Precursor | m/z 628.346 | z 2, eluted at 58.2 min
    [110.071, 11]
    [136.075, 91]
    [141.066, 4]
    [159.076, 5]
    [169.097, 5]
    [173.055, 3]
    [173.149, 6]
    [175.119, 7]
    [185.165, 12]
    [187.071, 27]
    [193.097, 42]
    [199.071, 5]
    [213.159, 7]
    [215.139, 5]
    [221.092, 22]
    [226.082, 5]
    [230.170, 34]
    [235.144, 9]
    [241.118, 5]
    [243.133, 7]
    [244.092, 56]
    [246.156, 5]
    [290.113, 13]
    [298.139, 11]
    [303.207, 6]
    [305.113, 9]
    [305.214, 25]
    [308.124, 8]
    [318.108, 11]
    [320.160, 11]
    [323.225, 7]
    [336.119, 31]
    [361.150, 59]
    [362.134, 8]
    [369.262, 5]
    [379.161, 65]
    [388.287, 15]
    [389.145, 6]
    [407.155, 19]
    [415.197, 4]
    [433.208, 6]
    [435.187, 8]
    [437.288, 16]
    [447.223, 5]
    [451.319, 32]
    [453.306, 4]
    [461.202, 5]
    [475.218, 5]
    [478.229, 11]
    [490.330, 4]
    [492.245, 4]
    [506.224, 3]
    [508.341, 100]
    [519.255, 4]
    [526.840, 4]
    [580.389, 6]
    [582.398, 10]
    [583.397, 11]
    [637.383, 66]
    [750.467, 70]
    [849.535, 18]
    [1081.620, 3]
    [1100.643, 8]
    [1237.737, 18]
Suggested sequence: ADGYVLEGK(+304.21) (confidence 99%)
Modifications: a TMTpro tag on K9 | Formula: C50[13C]7H91N11[15N]2O18 | Bonds covered: 7 of 8 | Protein match: Small ribosomal subunit protein eS8 (Rps8, P62242) | Protein's organism: Mus musculus | Precursor neutral mass: 1254.677 Da
What each peak is: Imm-Y 136.075 | a2 159.076 | int DG 173.055 | int VL-28 185.165 | b2 187.071 | int GY-28 193.097 | int VL 213.159 | int LE-28 215.139 | int GY 221.092 | b3-18 226.082 | int LE 243.133 | b3 244.092 | tag ion 305.214 | int GYV 320.160 | int DGY 336.119 | a4 379.161 | b4-18 389.145 | b4 407.155 | int DGYV 435.187 | y1 451.319 | a5 478.229 | y2-18 490.330 | b5 506.224 | y2 508.341 | y3 637.383 | y4 750.467 | y5 849.535

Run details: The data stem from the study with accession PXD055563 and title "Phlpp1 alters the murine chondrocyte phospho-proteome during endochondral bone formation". Sample organism: Mus musculus. Conditions of this sample: material: chondrocytes; extract: total protein (unenriched); fraction: 03. The protease used was trypsin. For these measurements the instrument was Orbitrap Fusion Lumos.